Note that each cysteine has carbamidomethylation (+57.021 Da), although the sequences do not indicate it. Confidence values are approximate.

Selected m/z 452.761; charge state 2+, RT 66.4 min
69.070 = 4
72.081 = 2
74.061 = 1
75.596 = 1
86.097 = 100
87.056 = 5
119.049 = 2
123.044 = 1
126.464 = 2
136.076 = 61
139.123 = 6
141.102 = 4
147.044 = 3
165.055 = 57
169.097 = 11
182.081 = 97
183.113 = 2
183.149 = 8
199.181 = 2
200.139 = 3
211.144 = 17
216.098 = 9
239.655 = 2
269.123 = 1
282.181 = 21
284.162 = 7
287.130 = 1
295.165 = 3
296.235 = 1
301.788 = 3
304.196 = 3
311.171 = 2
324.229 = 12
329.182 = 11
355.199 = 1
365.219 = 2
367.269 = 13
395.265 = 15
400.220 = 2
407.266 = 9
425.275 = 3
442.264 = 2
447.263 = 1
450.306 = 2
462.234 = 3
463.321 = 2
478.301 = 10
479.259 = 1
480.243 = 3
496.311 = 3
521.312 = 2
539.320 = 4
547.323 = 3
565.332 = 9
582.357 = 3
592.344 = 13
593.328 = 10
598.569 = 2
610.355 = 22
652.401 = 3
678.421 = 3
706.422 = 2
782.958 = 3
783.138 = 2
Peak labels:
ion	m/z
y1	182.081
y2	295.165
b2	169.097
b3	282.181
b4	395.265
b5	496.311
b6	610.355
b5-18	478.301
b6-18	592.344
b6-17	593.328
a2	141.102
a4	367.269
a6	582.357
int. PL-28	183.149
int. PL	211.144
int. TN	216.098
int. ITN-18	311.171
int. PLI	324.229
int. ITN	329.182
int. PLIT	425.275
int. LITN	442.264
int. PLITN	539.320
int. PLITNI	652.401
Imm-T	74.061
Imm-L/I	86.097
Imm-N	87.056
Imm-Y	136.076
First choice: APLITNIY
Reliability: 0.99
Cleavages seen: 6 of 7; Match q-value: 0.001; From protein: Xylosidase/arabinosidase (SMACR_06817, A0A8S8ZLJ4); Location: 2-9; Protein's organism: Sordaria macrospora; Cleavage: one end was not made by the enzyme

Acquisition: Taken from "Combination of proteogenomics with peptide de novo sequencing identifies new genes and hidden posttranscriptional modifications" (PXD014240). Species of origin: Sordaria macrospora. The sample: strain: R19027 (wild type); genotype: wild type; genome: PRJNA391581; material: mycelium; time: 7 days; medium: BMM liquid medium; method: trypsin digestion, pH 8. Enzymatic digestion was performed using trypsin.